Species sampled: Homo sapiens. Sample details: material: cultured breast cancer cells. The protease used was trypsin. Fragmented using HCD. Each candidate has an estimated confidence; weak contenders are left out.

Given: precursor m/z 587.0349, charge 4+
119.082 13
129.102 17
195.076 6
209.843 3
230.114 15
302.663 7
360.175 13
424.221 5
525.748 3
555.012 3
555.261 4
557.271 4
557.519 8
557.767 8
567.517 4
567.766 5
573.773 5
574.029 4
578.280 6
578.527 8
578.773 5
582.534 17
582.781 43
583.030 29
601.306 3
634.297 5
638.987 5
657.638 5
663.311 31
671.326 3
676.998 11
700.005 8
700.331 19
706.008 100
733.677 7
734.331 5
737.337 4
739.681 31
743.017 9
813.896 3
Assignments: none made
Putative peptide: unassigned
Observed mass: 2344.110 Da